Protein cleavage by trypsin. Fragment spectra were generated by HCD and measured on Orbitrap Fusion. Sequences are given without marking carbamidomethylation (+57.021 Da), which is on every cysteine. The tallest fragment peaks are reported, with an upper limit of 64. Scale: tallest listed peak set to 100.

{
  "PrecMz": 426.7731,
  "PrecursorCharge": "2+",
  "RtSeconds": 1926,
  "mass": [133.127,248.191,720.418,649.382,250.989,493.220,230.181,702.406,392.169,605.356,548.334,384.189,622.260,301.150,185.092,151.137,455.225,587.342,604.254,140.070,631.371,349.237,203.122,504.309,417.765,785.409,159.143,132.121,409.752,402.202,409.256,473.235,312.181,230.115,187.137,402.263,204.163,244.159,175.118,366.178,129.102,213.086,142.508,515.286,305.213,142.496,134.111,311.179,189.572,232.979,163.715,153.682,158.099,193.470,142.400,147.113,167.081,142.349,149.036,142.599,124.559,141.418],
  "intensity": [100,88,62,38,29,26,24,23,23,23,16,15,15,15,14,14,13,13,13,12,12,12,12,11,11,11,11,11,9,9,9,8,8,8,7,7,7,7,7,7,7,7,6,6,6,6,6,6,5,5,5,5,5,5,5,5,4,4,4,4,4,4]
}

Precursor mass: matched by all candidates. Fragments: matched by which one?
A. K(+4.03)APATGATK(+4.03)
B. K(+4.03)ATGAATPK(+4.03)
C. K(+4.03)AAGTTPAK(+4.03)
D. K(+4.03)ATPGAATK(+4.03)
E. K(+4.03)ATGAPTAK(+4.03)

Answer: B
The b and y ions that match come to 5 for A, 11 for B, 6 for C, 8 for D and 8 for E.

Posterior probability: 99%
Peak assignments: 151.137 (y1), 248.191 (y2), 349.237 (y3), 548.334 (y6), 649.382 (y7), 720.418 (y8), 204.163 (b2), 305.213 (b3), 504.309 (b6), 605.356 (b7), 702.406 (b8), 133.127 (y1-H2O), 134.111 (y1-NH3), 230.181 (y2-H2O), 402.263 (y4-H2O), 631.371 (y7-H2O), 187.137 (b2-NH3), 587.342 (b7-H2O), 417.765 (prec-H2O^2), 230.115 (int ATG), 301.150 (int ATGA)